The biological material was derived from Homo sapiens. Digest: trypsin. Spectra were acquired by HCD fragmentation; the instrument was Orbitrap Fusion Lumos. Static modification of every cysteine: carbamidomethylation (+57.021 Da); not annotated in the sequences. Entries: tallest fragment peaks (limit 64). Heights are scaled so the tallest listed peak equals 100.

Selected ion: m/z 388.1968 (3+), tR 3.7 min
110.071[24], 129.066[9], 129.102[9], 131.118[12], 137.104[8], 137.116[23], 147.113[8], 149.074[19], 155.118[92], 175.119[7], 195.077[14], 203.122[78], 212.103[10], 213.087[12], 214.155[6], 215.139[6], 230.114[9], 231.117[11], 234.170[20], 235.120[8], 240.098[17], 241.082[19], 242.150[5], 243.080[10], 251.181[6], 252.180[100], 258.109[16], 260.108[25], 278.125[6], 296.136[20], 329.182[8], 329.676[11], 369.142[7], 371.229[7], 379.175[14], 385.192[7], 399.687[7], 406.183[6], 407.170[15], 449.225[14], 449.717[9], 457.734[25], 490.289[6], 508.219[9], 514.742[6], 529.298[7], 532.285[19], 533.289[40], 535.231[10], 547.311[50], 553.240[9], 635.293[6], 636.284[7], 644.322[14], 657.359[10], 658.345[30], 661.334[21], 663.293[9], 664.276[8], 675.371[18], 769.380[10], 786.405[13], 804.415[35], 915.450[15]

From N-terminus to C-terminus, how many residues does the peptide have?
The peptide is 10 residues long.

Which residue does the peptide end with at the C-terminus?
K, lysine.

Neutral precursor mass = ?
1161.569 Da. Working: subtract the proton mass 1.00728 from the m/z, then multiply by 3.

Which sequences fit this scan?
VMQEQGTHPK(+8)
Match confidence: almost certain

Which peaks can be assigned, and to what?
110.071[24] immonium H, 129.066[9] none, 129.102[9] none, 131.118[12] none, 137.104[8] none, 137.116[23] y1-18, 147.113[8] none, 149.074[19] none, 155.118[92] none, 175.119[7] none, 195.077[14] none, 203.122[78] a2, 212.103[10] none, 213.087[12] none, 214.155[6] none, 215.139[6] none, 230.114[9] internal QE-28, 231.117[11] b2, 234.170[20] y2-18, 235.120[8] internal HP, 240.098[17] internal QE-18, 241.082[19] none, 242.150[5] none, 243.080[10] none, 251.181[6] none, 252.180[100] y2, 258.109[16] internal QE, 260.108[25] internal MQ, 278.125[6] internal GTH-18, 296.136[20] internal GTH, 329.182[8] y6-18^2+, 329.676[11] y6-17^2+, 369.142[7] none, 371.229[7] y3-18, 379.175[14] none, 385.192[7] none, 399.687[7] none, 406.183[6] none, 407.170[15] none, 449.225[14] none, 449.717[9] none, 457.734[25] y8-18^2+, 490.289[6] y4, 508.219[9] none, 514.742[6] none, 529.298[7] y5-18, 532.285[19] none, 533.289[40] none, 535.231[10] none, 547.311[50] y5, 553.240[9] none, 635.293[6] none, 636.284[7] none, 644.322[14] none, 657.359[10] y6-18, 658.345[30] y6-17, 661.334[21] none, 663.293[9] none, 664.276[8] none, 675.371[18] y6, 769.380[10] none, 786.405[13] y7-18, 804.415[35] y7, 915.450[15] y8-17

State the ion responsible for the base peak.
The signal at m/z 252.180 is annotated y2: the last 2 residues (PK), charge 1+.

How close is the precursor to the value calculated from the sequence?
The m/z calculates to 388.1970, so the error is -0.5 ppm.